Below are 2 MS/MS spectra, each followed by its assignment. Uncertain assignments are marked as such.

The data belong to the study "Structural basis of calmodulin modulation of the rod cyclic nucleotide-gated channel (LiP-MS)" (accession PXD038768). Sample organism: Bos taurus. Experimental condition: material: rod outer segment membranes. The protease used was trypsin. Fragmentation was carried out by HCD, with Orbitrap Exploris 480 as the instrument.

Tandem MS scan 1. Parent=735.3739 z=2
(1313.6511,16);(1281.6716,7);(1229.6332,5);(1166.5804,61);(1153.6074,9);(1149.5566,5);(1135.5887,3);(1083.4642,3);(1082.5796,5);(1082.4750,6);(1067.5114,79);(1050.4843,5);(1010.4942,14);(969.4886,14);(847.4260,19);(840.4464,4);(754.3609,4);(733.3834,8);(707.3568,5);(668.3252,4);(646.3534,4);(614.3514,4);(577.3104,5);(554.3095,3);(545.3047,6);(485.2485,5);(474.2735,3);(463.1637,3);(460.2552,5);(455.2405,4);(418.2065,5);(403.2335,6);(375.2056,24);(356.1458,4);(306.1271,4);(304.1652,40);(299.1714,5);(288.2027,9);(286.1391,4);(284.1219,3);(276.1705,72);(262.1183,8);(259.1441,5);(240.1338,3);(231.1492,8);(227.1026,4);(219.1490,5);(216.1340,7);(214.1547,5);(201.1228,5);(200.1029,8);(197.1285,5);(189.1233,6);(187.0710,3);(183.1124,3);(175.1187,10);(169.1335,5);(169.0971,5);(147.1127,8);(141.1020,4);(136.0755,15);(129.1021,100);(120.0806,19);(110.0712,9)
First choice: [Carbamidomethyl]-VFVGYNSTGAELR
How sure: favoured
Identified fragments:
(1313.6511,16) = y12;(1281.6716,7) = ?;(1229.6332,5) = ?;(1166.5804,61) = y11;(1153.6074,9) = ?;(1149.5566,5) = y11-NH3;(1135.5887,3) = ?;(1083.4642,3) = ?;(1082.5796,5) = ?;(1082.4750,6) = ?;(1067.5114,79) = y10;(1050.4843,5) = y10-NH3;(1010.4942,14) = y9;(969.4886,14) = ?;(847.4260,19) = y8;(840.4464,4) = ?;(754.3609,4) = ?;(733.3834,8) = y7;(707.3568,5) = ?;(668.3252,4) = ?;(646.3534,4) = y6;(614.3514,4) = ?;(577.3104,5) = ?;(554.3095,3) = ?;(545.3047,6) = y5;(485.2485,5) = ?;(474.2735,3) = ?;(463.1637,3) = ?;(460.2552,5) = b4;(455.2405,4) = ?;(418.2065,5) = ?;(403.2335,6) = b3;(375.2056,24) = ?;(356.1458,4) = ?;(306.1271,4) = ?;(304.1652,40) = b2;(299.1714,5) = ?;(288.2027,9) = y2;(286.1391,4) = ?;(284.1219,3) = ?;(276.1705,72) = a2;(262.1183,8) = ?;(259.1441,5) = ?;(240.1338,3) = ?;(231.1492,8) = ?;(227.1026,4) = ?;(219.1490,5) = ?;(216.1340,7) = ?;(214.1547,5) = ?;(201.1228,5) = ?;(200.1029,8) = ?;(197.1285,5) = ?;(189.1233,6) = ?;(187.0710,3) = ?;(183.1124,3) = ?;(175.1187,10) = y1;(169.1335,5) = ?;(169.0971,5) = ?;(147.1127,8) = ?;(141.1020,4) = ?;(136.0755,15) = imm. Y;(129.1021,100) = a1;(120.0806,19) = imm. F;(110.0712,9) = ?

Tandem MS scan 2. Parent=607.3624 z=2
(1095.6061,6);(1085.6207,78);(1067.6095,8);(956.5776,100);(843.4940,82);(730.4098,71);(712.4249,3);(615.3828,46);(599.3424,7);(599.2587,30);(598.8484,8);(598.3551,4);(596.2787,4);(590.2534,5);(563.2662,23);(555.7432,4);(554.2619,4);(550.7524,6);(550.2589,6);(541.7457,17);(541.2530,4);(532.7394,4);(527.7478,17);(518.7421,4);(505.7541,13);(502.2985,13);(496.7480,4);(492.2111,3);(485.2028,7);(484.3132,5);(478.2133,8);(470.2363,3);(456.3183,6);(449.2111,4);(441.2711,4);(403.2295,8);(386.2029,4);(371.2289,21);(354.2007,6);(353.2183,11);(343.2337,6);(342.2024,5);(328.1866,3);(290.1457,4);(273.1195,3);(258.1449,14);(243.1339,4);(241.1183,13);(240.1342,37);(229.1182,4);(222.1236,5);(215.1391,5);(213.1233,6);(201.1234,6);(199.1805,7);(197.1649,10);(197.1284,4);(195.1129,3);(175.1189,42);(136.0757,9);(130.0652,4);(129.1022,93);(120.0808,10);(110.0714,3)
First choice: KEIIDLVLDR
How sure: uncertain
Alternatives: KELIDLVLDR (uncertain)
Identified fragments (best match):
(1095.6061,6) = ?;(1085.6207,78) = y9;(1067.6095,8) = y9-H2O;(956.5776,100) = y8;(843.4940,82) = y7;(730.4098,71) = y6;(712.4249,3) = b6;(615.3828,46) = y5;(599.3424,7) = b5;(599.2587,30) = ?;(598.8484,8) = p-NH3²⁺;(598.3551,4) = p-H2O²⁺;(596.2787,4) = ?;(590.2534,5) = ?;(563.2662,23) = ?;(555.7432,4) = ?;(554.2619,4) = ?;(550.7524,6) = ?;(550.2589,6) = ?;(541.7457,17) = ?;(541.2530,4) = ?;(532.7394,4) = ?;(527.7478,17) = ?;(518.7421,4) = ?;(505.7541,13) = ?;(502.2985,13) = y4;(496.7480,4) = ?;(492.2111,3) = ?;(485.2028,7) = ?;(484.3132,5) = b4;(478.2133,8) = ?;(470.2363,3) = ?;(456.3183,6) = a4;(449.2111,4) = ?;(441.2711,4) = internal-IDLV;(403.2295,8) = y3;(386.2029,4) = y3-NH3;(371.2289,21) = b3;(354.2007,6) = b3-NH3;(353.2183,11) = b3-H2O;(343.2337,6) = a3;(342.2024,5) = internal-IID;(328.1866,3) = internal-DLV;(290.1457,4) = y2;(273.1195,3) = y2-NH3;(258.1449,14) = b2;(243.1339,4) = internal-EI;(241.1183,13) = b2-NH3;(240.1342,37) = b2-H2O;(229.1182,4) = internal-ID;(222.1236,5) = ?;(215.1391,5) = internal-EI-CO;(213.1233,6) = ?;(201.1234,6) = internal-ID-CO;(199.1805,7) = ?;(197.1649,10) = ?;(197.1284,4) = ?;(195.1129,3) = ?;(175.1189,42) = y1;(136.0757,9) = ?;(130.0652,4) = ?;(129.1022,93) = ?;(120.0808,10) = ?;(110.0714,3) = ?